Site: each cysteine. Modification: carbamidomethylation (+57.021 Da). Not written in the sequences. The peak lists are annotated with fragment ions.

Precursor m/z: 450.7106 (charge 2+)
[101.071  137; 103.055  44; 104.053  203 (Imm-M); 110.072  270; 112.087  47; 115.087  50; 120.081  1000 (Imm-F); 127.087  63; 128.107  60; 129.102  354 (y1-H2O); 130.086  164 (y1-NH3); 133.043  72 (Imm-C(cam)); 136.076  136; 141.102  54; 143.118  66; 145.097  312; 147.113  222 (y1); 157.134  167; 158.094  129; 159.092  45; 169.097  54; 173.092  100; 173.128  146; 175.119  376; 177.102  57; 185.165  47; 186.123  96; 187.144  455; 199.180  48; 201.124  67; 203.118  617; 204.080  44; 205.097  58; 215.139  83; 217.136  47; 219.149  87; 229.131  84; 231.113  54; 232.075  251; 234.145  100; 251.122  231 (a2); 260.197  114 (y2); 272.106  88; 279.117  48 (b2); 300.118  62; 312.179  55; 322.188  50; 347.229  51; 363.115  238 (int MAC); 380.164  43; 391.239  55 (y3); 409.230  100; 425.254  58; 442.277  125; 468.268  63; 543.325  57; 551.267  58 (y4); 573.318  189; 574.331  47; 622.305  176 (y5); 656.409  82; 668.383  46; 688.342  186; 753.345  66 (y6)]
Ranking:
#1 FMACMLK | 99%
PTMs: only the fixed ones; Chemical formula: C39H65N9O9S3; Precursor neutral mass: 899.407 Da

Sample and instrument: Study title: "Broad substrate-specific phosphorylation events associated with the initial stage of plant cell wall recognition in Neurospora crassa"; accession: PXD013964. Sample: Neurospora crassa. Sample conditions: strain: FGSC 2489; genotype: wild type; medium: Vogel's salts, pre-grown on 2% sucrose; treatment: glucomannodextrins; dose: 2 mM; time: 2 minute. The digest was prepared with trypsin. What were the spectra measured on? Q Exactive.